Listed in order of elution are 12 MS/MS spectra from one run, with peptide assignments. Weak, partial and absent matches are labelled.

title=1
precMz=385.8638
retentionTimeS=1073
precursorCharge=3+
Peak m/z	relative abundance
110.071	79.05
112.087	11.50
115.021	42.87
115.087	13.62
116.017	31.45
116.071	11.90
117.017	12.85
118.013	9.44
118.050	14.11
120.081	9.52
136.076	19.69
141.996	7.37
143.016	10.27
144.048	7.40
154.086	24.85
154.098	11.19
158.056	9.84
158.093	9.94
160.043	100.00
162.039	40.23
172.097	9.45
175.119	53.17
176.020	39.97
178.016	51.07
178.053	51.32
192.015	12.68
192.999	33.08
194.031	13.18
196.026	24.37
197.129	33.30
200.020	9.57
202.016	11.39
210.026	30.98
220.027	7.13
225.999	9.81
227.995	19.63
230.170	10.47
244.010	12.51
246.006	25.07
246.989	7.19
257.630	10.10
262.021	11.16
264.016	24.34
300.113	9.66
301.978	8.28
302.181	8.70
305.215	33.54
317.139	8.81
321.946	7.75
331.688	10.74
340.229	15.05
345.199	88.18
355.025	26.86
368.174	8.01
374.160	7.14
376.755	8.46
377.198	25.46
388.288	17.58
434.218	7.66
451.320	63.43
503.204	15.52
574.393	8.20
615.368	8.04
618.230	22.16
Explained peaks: 451.32 (y1 +K[+304.2071]), 317.14 (b2 +C[+57.0215]R), 374.16 (b3 +G), 503.20 (b4 +E), 618.23 (b5 +D), 300.11 (b2-17), 112.09 (imm. R-17), 305.22 (tag ion)
Candidate: C[+57.0215]RGEDSK[+304.2071] (prob. 80%)

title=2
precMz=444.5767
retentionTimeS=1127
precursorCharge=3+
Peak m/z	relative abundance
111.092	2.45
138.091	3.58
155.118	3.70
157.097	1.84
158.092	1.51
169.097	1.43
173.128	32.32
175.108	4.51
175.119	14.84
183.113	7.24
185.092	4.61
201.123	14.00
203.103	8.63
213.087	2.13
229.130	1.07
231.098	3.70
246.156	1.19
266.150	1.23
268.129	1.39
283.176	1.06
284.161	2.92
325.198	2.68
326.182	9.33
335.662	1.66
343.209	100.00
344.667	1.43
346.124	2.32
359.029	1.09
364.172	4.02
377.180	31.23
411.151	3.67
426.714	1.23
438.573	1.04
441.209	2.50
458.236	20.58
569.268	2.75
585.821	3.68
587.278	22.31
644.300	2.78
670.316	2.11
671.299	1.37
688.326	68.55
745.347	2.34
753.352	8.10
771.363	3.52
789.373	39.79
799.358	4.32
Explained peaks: 175.12 (y1 +R), 246.16 (y2 +A), 158.09 (y1-17), 229.13 (y2-17), 458.24 (y5-17), 587.28 (y6-17), 585.82 (y11-17(2+)), 438.57 (parent-18(3+))
Candidate: GSGTRLREAASAR (prob. 60%)

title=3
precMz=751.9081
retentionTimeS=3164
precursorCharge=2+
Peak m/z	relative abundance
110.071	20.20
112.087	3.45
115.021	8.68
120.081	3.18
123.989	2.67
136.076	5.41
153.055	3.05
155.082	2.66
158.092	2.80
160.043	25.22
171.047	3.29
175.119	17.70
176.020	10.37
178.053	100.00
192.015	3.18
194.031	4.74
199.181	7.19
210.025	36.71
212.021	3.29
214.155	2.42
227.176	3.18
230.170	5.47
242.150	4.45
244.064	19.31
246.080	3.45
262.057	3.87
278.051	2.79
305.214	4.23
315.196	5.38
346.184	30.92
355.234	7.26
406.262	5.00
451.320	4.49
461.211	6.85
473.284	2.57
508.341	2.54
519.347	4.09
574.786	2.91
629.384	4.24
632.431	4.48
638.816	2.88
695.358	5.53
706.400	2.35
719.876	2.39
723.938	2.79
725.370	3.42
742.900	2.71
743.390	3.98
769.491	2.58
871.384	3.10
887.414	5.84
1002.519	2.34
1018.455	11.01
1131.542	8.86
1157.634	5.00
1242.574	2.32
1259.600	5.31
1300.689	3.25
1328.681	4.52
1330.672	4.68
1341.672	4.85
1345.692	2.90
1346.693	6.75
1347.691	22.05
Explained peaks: 175.12 (y1 +R), 346.18 (y4 +GGG), 461.21 (y5 +N[+0.9840]), 871.38 (y8 +HC[+57.0215]L), 406.26 (b1 +[+304.2071]-T), 519.35 (b2 +I), 632.43 (b3 +I), 769.49 (b4 +H), 1157.63 (b7 +C[+57.0215]LN[+0.9840]), 158.09 (y1-17), 742.90 (parent-18(2+)), 743.39 (parent-17(2+)), 110.07 (imm. H), 112.09 (imm. R-17), 305.21 (tag ion)
Candidate: [+304.2071]-TIIHC[+57.0215]LN[+0.9840]GGGR (prob. 99%)
Chemical formula: C57[13C]7H108N18[15N]2O19S
Error: +1.4 ppm
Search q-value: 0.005
Source protein: Receptor-type tyrosine-protein phosphatase kappa (Ptprk, P35822)
Position in protein: 1390-1400

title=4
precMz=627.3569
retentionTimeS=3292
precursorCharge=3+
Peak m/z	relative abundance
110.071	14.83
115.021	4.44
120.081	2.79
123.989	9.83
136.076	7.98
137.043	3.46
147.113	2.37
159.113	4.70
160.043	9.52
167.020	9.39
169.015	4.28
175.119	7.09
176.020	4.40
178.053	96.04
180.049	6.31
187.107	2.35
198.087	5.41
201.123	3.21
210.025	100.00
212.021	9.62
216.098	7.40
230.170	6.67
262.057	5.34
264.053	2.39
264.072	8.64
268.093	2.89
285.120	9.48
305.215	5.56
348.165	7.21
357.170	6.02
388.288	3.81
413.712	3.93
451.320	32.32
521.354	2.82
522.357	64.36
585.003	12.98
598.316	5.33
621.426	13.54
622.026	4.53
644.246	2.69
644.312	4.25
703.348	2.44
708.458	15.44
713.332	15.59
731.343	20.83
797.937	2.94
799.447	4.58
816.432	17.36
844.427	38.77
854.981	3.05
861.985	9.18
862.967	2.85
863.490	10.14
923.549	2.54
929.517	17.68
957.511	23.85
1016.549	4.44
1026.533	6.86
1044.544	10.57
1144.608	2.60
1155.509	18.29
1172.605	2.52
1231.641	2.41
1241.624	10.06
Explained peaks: 451.32 (y1 +K[+304.2071]), 522.36 (y2 +A), 621.43 (y3 +V), 708.46 (y4 +S), 923.55 (y6 +SQ), 644.31 (b6), 731.34 (b7 +S), 844.43 (b8 +L), 957.51 (b9 +L), 1044.54 (b10 +S), 1172.61 (b11 +Q), 713.33 (b7-18), 357.17 (b7-18(2+)), 413.71 (b8-18(2+)), 1026.53 (b10-18), 1241.62 (b12-18), 703.35 (a7), 816.43 (a8), 929.52 (a9), 1016.55 (a10), 1144.61 (a11), 305.22 (tag ion)
Candidate: RGNNTTSLLSQSVAK[+304.2071] (prob. 99%)
Chemical formula: C72[13C]7H139N23[15N]2O27
Error: +2.2 ppm
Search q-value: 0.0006
Source protein: Cytochrome b-c1 complex subunit 2, mitochondrial (Uqcrc2, Q9DB77)
Position in protein: 301-315

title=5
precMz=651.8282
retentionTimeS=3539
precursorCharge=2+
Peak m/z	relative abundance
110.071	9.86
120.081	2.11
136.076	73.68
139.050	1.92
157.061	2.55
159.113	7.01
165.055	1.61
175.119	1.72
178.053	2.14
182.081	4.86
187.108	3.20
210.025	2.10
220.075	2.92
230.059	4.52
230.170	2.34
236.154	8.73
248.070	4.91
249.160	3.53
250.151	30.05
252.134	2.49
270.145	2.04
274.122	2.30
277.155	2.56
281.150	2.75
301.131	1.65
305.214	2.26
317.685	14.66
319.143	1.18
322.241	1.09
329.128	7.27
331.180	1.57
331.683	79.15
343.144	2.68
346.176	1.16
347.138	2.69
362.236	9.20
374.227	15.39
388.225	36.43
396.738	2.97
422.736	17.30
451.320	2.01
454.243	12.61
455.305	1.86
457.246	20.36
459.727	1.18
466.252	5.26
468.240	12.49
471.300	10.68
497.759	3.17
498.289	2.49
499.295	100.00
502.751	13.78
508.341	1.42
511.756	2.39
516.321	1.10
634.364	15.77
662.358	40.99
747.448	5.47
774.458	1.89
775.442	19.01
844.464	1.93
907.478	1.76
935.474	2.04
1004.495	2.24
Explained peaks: 182.08 (y1 +Y), 281.15 (y2 +V), 362.24 (b1 +[+304.2071]-G), 499.30 (b2 +H), 662.36 (b3 +Y), 775.44 (b4 +L), 388.23 (b4(2+)), 935.47 (b5 +C[+57.0215]), 468.24 (b5(2+)), 511.76 (b6(2+) +S), 1004.50 (b6-18), 502.75 (b6-18(2+)), 471.30 (a2), 634.36 (a3), 747.45 (a4), 907.48 (a5), 159.11 (internal SV-28), 187.11 (internal SV), 220.08 (internal C[+57.0215]S-28), 230.06 (internal C[+57.0215]S-18), 248.07 (internal C[+57.0215]S), 249.16 (internal YL-28), 274.12 (internal LC[+57.0215]), 277.16 (internal YL), 301.13 (internal HY), 329.13 (internal C[+57.0215]SV-18), 347.14 (internal C[+57.0215]SV), 110.07 (imm. H), 136.08 (imm. Y), 305.21 (tag ion)
Candidate: [+304.2071]-GHYLC[+57.0215]SVY (prob. 99%)
Chemical formula: C53[13C]7H88N12[15N]2O16S
Error: +1.5 ppm
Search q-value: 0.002
Source protein: Dehydrogenase/reductase SDR family member 1 (Dhrs1, Q99L04)
Position in protein: 126-133

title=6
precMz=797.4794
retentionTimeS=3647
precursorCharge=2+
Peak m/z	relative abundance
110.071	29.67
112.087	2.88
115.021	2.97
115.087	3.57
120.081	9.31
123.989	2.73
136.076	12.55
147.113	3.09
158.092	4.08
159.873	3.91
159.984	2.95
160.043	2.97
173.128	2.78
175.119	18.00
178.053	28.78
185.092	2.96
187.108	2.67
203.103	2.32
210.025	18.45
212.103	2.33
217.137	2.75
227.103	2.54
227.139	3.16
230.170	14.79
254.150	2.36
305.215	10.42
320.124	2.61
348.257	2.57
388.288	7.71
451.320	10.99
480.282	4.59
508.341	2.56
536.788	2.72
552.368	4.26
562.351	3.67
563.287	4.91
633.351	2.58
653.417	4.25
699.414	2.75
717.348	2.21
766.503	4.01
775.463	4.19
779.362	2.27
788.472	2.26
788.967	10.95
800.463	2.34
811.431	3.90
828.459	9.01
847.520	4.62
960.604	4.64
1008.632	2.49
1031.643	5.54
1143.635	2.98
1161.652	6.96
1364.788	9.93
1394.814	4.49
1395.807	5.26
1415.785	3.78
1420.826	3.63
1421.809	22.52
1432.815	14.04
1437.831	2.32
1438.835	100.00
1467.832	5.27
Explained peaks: 451.32 (y1 +K[+304.2071]), 552.37 (y2 +T), 653.42 (y3 +T), 766.50 (y4 +L), 1008.63 (y6 +LE), 699.41 (b6), 828.46 (b7 +E), 1143.64 (b10 +LTT), 1420.83 (y10-17), 811.43 (b7-17), 800.46 (a7), 788.47 (parent-18(2+)), 788.97 (parent-17(2+)), 112.09 (imm. R-17), 305.22 (tag ion)
Candidate: RSTQLLELTTK[+304.2071] (prob. 90%)
Chemical formula: C63[13C]7H125N17[15N]2O22
Error: +1.3 ppm
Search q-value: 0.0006

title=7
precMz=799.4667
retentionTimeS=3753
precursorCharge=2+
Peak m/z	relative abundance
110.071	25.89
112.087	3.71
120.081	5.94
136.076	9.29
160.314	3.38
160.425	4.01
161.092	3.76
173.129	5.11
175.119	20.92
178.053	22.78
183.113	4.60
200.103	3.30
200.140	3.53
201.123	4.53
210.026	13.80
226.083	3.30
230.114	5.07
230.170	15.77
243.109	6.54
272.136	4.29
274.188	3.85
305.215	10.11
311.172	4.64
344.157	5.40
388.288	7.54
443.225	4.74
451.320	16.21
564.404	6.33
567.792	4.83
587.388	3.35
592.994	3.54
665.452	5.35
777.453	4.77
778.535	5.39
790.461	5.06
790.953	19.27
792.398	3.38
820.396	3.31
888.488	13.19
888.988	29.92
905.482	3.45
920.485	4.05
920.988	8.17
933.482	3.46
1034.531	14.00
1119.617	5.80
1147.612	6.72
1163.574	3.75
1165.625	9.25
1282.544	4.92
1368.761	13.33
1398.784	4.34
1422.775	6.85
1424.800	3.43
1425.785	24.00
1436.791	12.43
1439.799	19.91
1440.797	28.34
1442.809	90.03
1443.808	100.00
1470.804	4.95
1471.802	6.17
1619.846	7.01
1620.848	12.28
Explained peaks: 451.32 (y1 +K[+304.2071]), 564.40 (y2 +L), 665.45 (y3 +T), 778.54 (y4 +L), 272.14 (b2 +RD), 820.40 (b7), 933.48 (b8 +L), 1034.53 (b9 +T), 1147.61 (b10 +L), 1424.80 (y10-17), 792.40 (a7), 905.48 (a8), 1119.62 (a10), 790.46 (parent-18(2+)), 790.95 (parent-17(2+)), 112.09 (imm. R-17), 136.08 (imm. Y), 305.22 (tag ion)
Candidate: RDTGQYVLTLK[+304.2071] (prob. 80%)

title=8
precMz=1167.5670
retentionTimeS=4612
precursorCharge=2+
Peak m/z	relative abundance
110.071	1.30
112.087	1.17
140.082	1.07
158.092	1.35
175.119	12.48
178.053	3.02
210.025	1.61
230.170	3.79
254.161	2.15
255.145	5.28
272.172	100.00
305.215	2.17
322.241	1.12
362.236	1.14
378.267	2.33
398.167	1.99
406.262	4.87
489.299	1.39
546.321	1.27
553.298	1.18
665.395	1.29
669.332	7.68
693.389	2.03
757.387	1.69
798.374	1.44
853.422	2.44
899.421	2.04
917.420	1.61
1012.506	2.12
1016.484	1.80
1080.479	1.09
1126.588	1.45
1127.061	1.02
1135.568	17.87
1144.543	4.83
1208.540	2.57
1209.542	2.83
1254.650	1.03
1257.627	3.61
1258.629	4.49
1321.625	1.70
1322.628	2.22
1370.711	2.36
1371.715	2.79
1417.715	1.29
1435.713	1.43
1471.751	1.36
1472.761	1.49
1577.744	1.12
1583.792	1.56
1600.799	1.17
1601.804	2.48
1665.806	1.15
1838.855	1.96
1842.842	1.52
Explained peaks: 175.12 (y1 +R), 272.17 (y2 +P), 669.33 (y6), 798.37 (y7 +E), 899.42 (y8 +T), 1012.51 (y9 +L), 406.26 (b1 +[+304.2071]-T), 553.30 (b2 +M[+15.9949]), 757.39 (b4 +GF), 917.42 (b5 +C[+57.0215]), 1080.48 (b6 +Y), 1208.54 (b7 +Q), 1321.63 (b8 +I), 158.09 (y1-17), 254.16 (y2-18), 255.15 (y2-17), 489.30 (b2-64), 546.32 (b3-64), 693.39 (b4-64), 853.42 (b5-64), 1016.48 (b6-64), 1144.54 (b7-64), 1257.63 (b8-64), 1370.71 (b9-64), 1471.75 (b10-64), 1600.80 (b11-64), 378.27 (a1), 398.17 (internal PNAD), 112.09 (imm. R-17), 305.22 (tag ion), 1209.54 (b7+i), 1258.63 (b8-64+i), 1322.63 (b8+i), 1371.72 (b9-64+i), 1472.76 (b10-64+i), 1601.80 (b11-64+i)
Candidate: [+304.2071]-TM[+15.9949]GFC[+57.0215]YQILTEPNADPR via the M+1 peak (prob. 95%)
Chemical formula: C95[13C]7H158N24[15N]2O32S2
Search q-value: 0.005
Source protein: Importin-7 (Ipo7, Q9EPL8)
Position in protein: 411-427

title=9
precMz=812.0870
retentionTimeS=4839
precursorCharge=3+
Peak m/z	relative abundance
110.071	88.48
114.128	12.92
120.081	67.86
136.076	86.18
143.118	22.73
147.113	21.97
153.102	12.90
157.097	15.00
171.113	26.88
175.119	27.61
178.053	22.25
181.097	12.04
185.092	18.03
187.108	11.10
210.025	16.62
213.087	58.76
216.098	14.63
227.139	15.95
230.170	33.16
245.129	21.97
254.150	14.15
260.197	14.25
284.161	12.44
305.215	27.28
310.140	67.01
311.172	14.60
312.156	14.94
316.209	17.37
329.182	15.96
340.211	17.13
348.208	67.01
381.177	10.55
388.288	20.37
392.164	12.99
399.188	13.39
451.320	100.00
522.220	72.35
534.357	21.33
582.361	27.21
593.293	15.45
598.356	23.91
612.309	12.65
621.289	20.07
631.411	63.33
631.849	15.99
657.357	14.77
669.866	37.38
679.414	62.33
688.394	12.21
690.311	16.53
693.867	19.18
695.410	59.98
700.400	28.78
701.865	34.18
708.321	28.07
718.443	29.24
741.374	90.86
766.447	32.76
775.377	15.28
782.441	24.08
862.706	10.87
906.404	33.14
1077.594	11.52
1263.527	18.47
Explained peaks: 451.32 (y1 +K[+304.2071]), 582.36 (y2 +M), 679.41 (y3 +P), 340.21 (y3(2+)), 766.45 (y4 +S), 1077.59 (y7 +PDV), 693.87 (y10(2+) +PPD), 171.11 (b2 +AV), 329.18 (b4 +AS), 657.36 (b7 +LNT), 153.10 (b2-18), 311.17 (b4-18), 143.12 (a2), 284.16 (internal VSP), 310.14 (internal PPD), 312.16 (internal PDV), 392.16 (internal PFM[+15.9949]), 399.19 (internal PDVS), 522.22 (internal PPDPD), 621.29 (internal PPDPDV), 120.08 (imm. F), 305.22 (tag ion)
Candidate: AVASLNTPFM[+15.9949]PPDPDVSPMK[+304.2071] (prob. 65%) or AVASLNTP[+15.9949]FMPPDPDVSPMK[+304.2071] (prob. 5%) or AVASLNTPFMP[+15.9949]PDPDVSPMK[+304.2071] (prob. 5%) or AVASLNTPFMPP[+15.9949]DPDVSPMK[+304.2071] (prob. 5%)
The doubt is over which residue is modified.
Source protein: Bifunctional epoxide hydrolase 2 (Ephx2, P34914)
Position in protein: 352-371

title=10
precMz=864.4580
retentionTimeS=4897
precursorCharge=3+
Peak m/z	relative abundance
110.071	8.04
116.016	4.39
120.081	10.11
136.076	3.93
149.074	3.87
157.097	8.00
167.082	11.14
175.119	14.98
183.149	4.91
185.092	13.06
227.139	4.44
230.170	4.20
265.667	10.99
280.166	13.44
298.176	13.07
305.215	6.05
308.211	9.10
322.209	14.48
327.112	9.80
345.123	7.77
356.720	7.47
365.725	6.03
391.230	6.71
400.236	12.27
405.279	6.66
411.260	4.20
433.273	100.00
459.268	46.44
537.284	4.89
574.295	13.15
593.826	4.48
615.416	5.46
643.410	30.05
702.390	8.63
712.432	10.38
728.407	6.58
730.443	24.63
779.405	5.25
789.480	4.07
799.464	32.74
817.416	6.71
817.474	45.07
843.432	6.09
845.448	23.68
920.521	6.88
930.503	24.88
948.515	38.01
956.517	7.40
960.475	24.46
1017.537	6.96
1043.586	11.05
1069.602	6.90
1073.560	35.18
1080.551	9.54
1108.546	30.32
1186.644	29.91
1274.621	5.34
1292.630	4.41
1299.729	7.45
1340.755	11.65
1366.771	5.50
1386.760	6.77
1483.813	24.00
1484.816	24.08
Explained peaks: 175.12 (y1 +R), 930.50 (y7), 1017.54 (y8 +S), 433.27 (b1 +[+304.2071]-Q), 1043.59 (b8-17), 405.28 (a1), 305.22 (tag ion)
Candidate: [+304.2071]-QAALSGIN[+0.9840]GGLESASEEVIWVR (prob. 35%) or [+304.2071]-SSTSRPNNGRETEQADIRIR (prob. 20%)

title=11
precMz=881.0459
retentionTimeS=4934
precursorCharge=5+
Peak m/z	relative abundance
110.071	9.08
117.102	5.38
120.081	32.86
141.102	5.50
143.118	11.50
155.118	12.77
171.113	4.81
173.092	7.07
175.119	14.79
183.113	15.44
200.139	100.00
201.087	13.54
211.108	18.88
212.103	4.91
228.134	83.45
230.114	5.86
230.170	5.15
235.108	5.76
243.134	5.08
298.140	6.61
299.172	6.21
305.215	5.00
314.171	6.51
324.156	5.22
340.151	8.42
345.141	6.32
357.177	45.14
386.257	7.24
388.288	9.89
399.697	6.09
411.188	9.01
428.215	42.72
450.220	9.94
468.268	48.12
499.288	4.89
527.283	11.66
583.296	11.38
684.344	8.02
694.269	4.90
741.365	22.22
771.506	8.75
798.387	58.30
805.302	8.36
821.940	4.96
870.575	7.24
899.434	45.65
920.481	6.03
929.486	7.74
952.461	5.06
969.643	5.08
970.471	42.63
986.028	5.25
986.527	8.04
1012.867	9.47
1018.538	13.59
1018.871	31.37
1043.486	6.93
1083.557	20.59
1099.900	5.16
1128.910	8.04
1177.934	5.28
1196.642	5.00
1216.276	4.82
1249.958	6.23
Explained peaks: 175.12 (y1 +R), 468.27 (y4 +GHV), 583.30 (y5 +D), 684.34 (y6 +T), 741.37 (y7 +G), 798.39 (y8 +G), 399.70 (y8(2+)), 899.43 (y9 +T), 450.22 (y9(2+)), 970.47 (y10 +A), 1083.56 (y11 +L), 1196.64 (y12 +L), 1018.54 (y25(3+)), 228.13 (b2 +NL), 357.18 (b3 +E), 428.22 (b4 +A), 527.28 (b5 +V), 952.46 (y10-18), 211.11 (b2-17), 340.15 (b3-17), 411.19 (b4-17), 200.14 (a2), 499.29 (a5), 143.12 (internal AV-28), 171.11 (internal AV), 173.09 (internal AT), 201.09 (internal EA), 212.10 (internal QT-18), 230.11 (internal QT), 235.11 (internal FS), 243.13 (internal LE), 299.17 (internal AVQ), 314.17 (internal LEA), 345.14 (internal QTD), 771.51 (internal PLQK[+304.2071]), 870.58 (internal PLQK[+304.2071]V), 969.64 (internal PLQK[+304.2071]VV), 110.07 (imm. H), 120.08 (imm. F), 305.22 (tag ion), 1018.87 (y25(3+)+i)
Candidate: NLEAVQTDFSNEPLQK[+304.2071]VVC[+57.0215]FNHDNTLLATGGTDGHVR (prob. 90%)
Chemical formula: C183[13C]7H299N53[15N]2O63S
Error: +3.4 ppm
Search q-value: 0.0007
Source protein: Guanine nucleotide-exchange factor SEC12 (Preb, Q9WUQ2)
Position in protein: 143-179

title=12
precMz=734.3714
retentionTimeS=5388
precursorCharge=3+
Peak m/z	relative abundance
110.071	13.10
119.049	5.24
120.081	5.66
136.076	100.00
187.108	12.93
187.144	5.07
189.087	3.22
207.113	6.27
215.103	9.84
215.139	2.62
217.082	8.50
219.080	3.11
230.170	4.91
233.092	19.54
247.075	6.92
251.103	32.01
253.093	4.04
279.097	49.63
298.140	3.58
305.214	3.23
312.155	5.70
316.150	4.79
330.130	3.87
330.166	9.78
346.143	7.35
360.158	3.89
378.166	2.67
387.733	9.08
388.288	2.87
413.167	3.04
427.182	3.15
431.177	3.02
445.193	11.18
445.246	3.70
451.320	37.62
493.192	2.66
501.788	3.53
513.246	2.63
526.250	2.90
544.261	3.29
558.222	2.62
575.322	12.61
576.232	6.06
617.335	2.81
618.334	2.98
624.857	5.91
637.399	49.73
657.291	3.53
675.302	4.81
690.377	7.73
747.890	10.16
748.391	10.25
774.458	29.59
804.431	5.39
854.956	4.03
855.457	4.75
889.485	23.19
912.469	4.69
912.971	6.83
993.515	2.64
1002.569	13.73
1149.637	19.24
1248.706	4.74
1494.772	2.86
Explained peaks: 451.32 (y1 +K[+304.2071]), 637.40 (y2 +W), 774.46 (y3 +H), 387.73 (y3(2+)), 889.49 (y4 +D), 445.25 (y4(2+)), 1002.57 (y5 +L), 501.79 (y5(2+)), 1149.64 (y6 +F), 575.32 (y6(2+)), 1248.71 (y7 +V), 624.86 (y7(2+)), 690.38 (y8(2+) +M), 1494.77 (y9 +D), 747.89 (y9(2+)), 804.43 (y10(2+) +L), 854.96 (y11(2+) +T), 912.47 (y12(2+) +D), 279.10 (b2 +YD), 378.17 (b3 +V), 493.19 (b4 +D), 360.16 (b3-18), 576.23 (b5-18), 251.10 (a2), 187.11 (internal DV-28), 187.14 (internal TL-28), 189.09 (internal DT-28), 215.10 (internal DV), 215.14 (internal TL), 217.08 (internal DT), 219.08 (internal DM-28), 247.08 (internal DM), 253.09 (internal DH), 298.14 (internal VDT-18), 312.16 (internal DTL-18), 316.15 (internal VDT), 330.13 (internal DVD), 330.17 (internal DTL), 346.14 (internal DMV), 431.18 (internal DVDT), 445.19 (internal DTLD), 513.25 (internal FLDH), 110.07 (imm. H), 120.08 (imm. F), 136.08 (imm. Y), 305.21 (tag ion), 748.39 (y9(2+)+i), 855.46 (y11(2+)+i), 912.97 (y12(2+)+i)
Candidate: YDVDTLDMVFLDHWK[+304.2071] (prob. 99%)
Chemical formula: C96[13C]7H150N20[15N]2O29S
Error: +4.0 ppm
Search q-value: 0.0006
Source protein: Catechol O-methyltransferase (Comt, O88587)
Position in protein: 173-187

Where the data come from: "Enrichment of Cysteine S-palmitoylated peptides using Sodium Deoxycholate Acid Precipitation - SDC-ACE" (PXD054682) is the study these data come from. Species listed for the study: Acyrthosiphon pisum and Mus musculus. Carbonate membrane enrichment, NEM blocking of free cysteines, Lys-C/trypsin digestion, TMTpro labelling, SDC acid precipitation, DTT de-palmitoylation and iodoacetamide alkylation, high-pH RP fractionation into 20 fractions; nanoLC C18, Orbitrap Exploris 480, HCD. Conditions of this sample: material: tissue membrane protein fraction (pooled TMT mix of six tissues); tmt channels: kidney, heart, brain, liver, brown adipose tissue, white adipose tissue (2 replicates each), tissue mixture; extract: SDC-ACE enriched de-palmitoylated peptides; method: TMTpro labelling, high pH RP fractionation, Orbitrap Exploris 480, HCD; fraction: high pH fraction 04. Protease: trypsin. Fragmentation by HCD.